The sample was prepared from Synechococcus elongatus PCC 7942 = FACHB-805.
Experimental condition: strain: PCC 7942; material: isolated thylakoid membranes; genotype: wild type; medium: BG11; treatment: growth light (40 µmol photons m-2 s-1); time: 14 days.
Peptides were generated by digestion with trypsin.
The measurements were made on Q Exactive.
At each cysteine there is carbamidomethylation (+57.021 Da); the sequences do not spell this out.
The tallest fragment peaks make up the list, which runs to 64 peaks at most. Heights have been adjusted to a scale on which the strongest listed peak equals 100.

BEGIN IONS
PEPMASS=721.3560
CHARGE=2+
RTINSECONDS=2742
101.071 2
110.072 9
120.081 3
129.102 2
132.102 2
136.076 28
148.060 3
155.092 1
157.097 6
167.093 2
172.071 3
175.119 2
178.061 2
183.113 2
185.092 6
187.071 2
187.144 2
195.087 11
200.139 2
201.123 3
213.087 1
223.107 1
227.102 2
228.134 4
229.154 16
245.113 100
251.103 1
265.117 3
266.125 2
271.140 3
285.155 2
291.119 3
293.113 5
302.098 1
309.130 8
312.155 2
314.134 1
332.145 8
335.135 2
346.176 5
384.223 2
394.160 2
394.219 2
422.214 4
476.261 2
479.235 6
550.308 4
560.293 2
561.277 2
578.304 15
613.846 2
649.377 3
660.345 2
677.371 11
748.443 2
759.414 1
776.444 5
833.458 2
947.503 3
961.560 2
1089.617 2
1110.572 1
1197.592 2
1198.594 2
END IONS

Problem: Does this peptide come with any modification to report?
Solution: No, none.

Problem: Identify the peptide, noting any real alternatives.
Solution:
1. GHNLGVVVGNYSPE | 99%

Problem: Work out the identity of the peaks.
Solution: 110.07 = imm H; 129.10 = int GV-CO; 136.08 = imm Y; 148.06 = y1; 157.10 = int GV; 167.09 = a2; 172.07 = int GN; 185.09 = int SP; 195.09 = b2; 200.14 = int NL-CO; 223.11 = int YS-CO; 227.10 = y2-H2O; 228.13 = int NL; 245.11 = y2; 251.10 = int YS; 271.14 = int VGN; 285.16 = int NLG; 291.12 = b3-H2O; 309.13 = b3; 314.13 = y3-H2O; 332.15 = y3; 335.14 = int GNY; 384.22 = int NLGV; 394.22 = a4; 422.21 = b4; 479.24 = b5; 550.31 = a6; 560.29 = b6-H2O; 561.28 = b6-NH3; 578.30 = b6; 649.38 = a7; 660.35 = b7-NH3; 677.37 = b7; 748.44 = a8; 759.41 = b8-NH3; 776.44 = b8; 833.46 = b9; 947.50 = b10; 1110.57 = b11; 1197.59 = b12; 1198.59 = b12 isotope

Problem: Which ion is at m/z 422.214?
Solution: The peak at m/z 422.214 is assigned to b4, which represents the first 4 residues (GHNL), charge 1+.

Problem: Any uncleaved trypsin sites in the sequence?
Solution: No missed sites.

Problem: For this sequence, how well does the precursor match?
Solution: Computed m/z 721.3571, giving -1.6 ppm error.